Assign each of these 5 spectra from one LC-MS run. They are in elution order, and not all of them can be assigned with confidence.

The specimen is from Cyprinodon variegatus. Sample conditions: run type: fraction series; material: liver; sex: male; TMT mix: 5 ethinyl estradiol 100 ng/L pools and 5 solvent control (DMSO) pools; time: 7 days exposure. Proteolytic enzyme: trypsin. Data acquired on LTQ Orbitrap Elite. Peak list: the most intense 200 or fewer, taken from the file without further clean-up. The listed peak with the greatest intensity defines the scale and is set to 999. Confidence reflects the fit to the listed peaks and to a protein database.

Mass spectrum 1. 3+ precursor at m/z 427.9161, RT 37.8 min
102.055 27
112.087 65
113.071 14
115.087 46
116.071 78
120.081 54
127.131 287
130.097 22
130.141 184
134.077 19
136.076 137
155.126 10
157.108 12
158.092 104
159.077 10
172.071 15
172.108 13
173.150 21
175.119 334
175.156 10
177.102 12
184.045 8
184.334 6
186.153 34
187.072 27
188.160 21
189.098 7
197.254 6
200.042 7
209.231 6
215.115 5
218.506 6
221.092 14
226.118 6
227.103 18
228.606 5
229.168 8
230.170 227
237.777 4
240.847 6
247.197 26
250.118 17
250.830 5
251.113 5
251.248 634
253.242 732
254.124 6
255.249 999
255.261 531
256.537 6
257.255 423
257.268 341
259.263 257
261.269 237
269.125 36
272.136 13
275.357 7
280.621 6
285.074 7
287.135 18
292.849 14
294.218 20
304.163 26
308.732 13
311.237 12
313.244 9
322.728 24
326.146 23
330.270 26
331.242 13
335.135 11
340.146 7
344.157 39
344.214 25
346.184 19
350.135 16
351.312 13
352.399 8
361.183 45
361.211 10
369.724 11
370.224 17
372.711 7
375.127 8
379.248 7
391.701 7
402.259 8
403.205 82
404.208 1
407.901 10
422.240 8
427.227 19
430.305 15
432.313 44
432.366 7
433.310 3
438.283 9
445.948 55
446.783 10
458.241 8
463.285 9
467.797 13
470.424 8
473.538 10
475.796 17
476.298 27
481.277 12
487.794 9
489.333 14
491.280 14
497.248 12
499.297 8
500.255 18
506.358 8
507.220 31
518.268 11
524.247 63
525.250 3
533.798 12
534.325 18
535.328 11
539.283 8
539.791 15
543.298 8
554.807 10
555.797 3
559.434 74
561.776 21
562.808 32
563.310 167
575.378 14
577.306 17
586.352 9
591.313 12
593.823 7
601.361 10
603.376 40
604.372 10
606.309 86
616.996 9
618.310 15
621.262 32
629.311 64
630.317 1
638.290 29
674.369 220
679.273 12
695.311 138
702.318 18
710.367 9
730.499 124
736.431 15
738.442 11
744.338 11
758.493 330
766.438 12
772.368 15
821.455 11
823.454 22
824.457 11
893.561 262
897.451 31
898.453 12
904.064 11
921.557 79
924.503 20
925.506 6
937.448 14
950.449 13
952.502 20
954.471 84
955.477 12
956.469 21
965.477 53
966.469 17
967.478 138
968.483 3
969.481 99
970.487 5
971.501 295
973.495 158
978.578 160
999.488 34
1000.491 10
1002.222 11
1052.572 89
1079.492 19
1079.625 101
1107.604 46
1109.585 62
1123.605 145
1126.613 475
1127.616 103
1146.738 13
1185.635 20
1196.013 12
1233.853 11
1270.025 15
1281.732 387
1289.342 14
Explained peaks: 102.055 = immonium E | 112.087 = immonium R-17 | 127.131 = reporter ion | 130.141 = reporter ion | 136.076 = immonium Y | 157.108 = y1-18 | 158.092 = y1-17 | 175.119 = y1 | 230.170 = tag ion | 287.135 = y2-17 | 294.218 = b1^2+ | 304.163 = y2 | 322.728 = b2^2+ | 344.157 = y3-17 | 361.183 = y3 | 422.240 = prec-17^3+ | 481.277 = b5-17^2+ | 507.220 = y4-17 | 524.247 = y4 | 525.250 = y4 M+1 | 559.434 = a1 | 621.262 = y5-17 | 638.290 = y5 | 695.311 = y6 | 730.499 = a3 | 758.493 = b3 | 893.561 = a4 | 921.557 = b4 | 978.578 = b5 | 1281.732 = prec
Interpretation: (+229.16)-K(+229.16)GNYGER, probability 0.95
Chemical formula: C50[13C]8H94N14[15N]2O16
Precursor mass error: +1.7 ppm
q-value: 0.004
From protein: Histone H2A (A0A3Q2E7W7)
Position in protein: 37-43

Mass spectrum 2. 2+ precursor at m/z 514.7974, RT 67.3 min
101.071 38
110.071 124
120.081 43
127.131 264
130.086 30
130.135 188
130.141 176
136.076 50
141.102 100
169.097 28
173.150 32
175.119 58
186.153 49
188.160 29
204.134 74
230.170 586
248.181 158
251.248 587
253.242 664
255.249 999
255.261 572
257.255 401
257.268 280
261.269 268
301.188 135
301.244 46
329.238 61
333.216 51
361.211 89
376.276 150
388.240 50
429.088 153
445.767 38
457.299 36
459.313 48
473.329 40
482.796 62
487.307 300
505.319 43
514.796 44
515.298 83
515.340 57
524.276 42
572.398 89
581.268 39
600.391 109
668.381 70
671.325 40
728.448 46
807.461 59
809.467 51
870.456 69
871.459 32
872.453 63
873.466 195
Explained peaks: none
Interpretation: unassigned

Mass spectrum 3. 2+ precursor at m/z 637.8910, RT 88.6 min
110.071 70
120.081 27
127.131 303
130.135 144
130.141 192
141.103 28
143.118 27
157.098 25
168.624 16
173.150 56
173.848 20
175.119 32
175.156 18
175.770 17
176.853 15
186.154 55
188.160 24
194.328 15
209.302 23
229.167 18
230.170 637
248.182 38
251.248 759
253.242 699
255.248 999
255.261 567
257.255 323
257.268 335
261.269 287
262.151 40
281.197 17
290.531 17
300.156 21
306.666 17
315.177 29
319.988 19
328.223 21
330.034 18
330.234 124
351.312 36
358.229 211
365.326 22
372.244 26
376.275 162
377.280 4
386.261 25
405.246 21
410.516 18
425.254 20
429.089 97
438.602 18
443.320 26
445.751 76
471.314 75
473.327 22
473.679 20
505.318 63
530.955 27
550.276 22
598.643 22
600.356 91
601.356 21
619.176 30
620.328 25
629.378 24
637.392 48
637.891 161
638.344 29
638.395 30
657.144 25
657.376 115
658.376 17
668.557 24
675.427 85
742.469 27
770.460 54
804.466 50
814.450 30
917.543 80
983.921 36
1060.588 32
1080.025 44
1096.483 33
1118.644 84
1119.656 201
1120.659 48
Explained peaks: 127.131 = reporter ion | 130.135 = reporter ion | 130.141 = reporter ion | 230.170 = tag ion | 330.234 = a1 | 358.229 = b1 | 376.275 = y1 | 377.280 = y1 M+1 | 443.320 = a2 | 471.314 = b2 | 505.318 = y2 | 600.356 = b3 | 601.356 = b3 M+1 | 629.378 = prec-17^2+ | 637.891 = prec^2+ | 638.395 = prec^2+ M+1 | 657.376 = b4 | 658.376 = b4 M+1 | 675.427 = y4 | 742.469 = a5 | 770.460 = b5 | 804.466 = y5 | 917.543 = y6
Interpretation: (+229.16)-QIEGLEK(+229.16), probability 0.75

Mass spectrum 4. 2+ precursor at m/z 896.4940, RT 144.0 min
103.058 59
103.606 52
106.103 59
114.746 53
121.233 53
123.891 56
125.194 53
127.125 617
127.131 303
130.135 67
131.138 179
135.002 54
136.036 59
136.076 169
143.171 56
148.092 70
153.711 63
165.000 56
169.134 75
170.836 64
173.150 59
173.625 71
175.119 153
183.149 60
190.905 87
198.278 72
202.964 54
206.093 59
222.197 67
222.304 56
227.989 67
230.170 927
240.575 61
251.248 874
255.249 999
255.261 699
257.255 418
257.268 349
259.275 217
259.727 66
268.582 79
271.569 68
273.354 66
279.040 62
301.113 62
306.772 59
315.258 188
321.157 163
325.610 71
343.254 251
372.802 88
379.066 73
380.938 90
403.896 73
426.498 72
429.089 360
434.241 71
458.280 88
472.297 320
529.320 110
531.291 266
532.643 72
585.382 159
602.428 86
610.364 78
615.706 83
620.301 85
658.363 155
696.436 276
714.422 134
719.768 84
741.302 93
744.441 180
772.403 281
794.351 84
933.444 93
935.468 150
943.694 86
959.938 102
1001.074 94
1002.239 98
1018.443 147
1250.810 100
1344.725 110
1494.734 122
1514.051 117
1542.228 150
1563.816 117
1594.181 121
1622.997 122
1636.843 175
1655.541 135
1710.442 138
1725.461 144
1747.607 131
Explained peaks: 127.125 = reporter ion | 127.131 = reporter ion | 130.135 = reporter ion | 131.138 = reporter ion | 136.076 = immonium Y | 175.119 = y1 | 230.170 = tag ion | 315.258 = a1 | 321.157 = y2-17 | 343.254 = b1 | 434.241 = y3-17 | 472.297 = b2 | 529.320 = b3 | 531.291 = y4-17 | 658.363 = b4 | 744.441 = y6 | 772.403 = b5 | 935.468 = b6
Interpretation: (+229.16)-IEGENYLPVPIYR, probability 0.90
Chemical formula: C81[13C]4H131N18[15N]O23
Precursor mass error: -2.0 ppm
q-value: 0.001
From protein: Selenoprotein T (A0A3Q2GFR9)
Position in protein: 104-116

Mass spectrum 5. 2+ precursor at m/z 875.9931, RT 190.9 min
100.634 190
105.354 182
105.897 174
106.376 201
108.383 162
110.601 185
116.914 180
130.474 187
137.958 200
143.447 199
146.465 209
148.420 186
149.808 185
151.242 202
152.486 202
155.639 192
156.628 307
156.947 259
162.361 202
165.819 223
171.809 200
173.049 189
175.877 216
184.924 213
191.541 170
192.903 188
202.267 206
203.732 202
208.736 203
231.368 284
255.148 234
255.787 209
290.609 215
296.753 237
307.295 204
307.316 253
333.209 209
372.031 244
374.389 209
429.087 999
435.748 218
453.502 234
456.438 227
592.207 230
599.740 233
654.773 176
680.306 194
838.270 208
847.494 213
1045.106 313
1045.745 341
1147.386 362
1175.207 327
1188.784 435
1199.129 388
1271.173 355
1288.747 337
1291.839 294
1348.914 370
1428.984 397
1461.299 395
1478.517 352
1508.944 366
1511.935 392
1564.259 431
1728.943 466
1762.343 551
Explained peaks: none
Interpretation: no reliable match